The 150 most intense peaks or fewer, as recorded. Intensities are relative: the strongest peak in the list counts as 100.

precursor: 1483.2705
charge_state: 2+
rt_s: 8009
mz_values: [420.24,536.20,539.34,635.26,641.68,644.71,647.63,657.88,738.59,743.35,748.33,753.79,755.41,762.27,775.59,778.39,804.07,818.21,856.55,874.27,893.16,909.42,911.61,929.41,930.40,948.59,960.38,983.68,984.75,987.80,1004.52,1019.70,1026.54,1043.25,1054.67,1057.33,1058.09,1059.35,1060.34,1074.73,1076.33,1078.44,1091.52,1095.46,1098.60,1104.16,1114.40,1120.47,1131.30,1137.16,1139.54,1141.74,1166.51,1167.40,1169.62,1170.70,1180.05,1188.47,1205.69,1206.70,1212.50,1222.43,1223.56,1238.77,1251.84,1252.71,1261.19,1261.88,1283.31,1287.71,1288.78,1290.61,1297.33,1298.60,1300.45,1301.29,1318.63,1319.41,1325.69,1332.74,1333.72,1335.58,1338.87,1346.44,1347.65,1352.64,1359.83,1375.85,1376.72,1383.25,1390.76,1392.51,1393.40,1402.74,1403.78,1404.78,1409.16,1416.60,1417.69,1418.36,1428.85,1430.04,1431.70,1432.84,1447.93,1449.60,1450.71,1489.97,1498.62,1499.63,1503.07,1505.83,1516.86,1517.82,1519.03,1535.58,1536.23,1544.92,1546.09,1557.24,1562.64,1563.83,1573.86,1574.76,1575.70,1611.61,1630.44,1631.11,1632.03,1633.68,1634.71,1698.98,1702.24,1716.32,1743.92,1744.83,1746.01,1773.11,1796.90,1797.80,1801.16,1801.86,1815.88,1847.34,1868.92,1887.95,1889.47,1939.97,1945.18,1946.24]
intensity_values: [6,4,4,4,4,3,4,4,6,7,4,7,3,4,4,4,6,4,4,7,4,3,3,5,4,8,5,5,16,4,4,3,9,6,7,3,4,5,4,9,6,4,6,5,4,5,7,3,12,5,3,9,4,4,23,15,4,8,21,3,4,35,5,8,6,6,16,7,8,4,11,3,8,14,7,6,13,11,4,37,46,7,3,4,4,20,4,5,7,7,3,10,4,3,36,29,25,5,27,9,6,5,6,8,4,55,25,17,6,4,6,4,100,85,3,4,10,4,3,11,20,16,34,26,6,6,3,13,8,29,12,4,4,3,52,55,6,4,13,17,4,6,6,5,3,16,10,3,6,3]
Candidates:
#1 DISFPVIVRAAYALGGLGSGFADNEAELI: very strong
Theoretical neutral mass: 2964.5233 Da
Precursor error: +1.1 ppm
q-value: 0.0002
From protein: Multifunctional protein ura1 (ura1, Q09794)
Protein positions: 626-654
Organism: Schizosaccharomyces pombe
Observed mass: 2964.526 Da
Identified fragments:
y8	874.27
y10	1078.44
b10	1098.60
a11	1141.74
b11	1169.62
b11 M+1	1170.70
y12	1222.43
y12 M+1	1223.56
b25++	1261.19
y13-NH3	1318.63
b12	1332.74
y13	1335.58
y14	1392.51
y14 M+1	1393.40
b13	1403.78
b13 M+1	1404.78
b28++	1417.69
y15-H2O	1431.70
y15	1449.60
y15 M+1	1450.71
b14	1516.86
b14 M+1	1517.82
y16	1562.64
y16 M+1	1563.83
b15	1573.86
b15 M+1	1574.76
y17	1633.68
y17 M+1	1634.71
b17	1743.92
b17 M+1	1744.83
y18	1796.90
y18 M+1	1797.80
b19	1887.95

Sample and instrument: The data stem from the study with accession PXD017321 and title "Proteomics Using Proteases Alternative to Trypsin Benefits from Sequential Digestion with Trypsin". Source species: Schizosaccharomyces pombe OY26. Experimental condition: strain: oy26; material: whole cell lysate; extract: in-gel digest with AspN. Proteolysis: Asp-N. Peptides were fragmented with CID and the spectra were recorded on LTQ Orbitrap Elite. Fragment masses are of low resolution, good to about 0.5 m/z.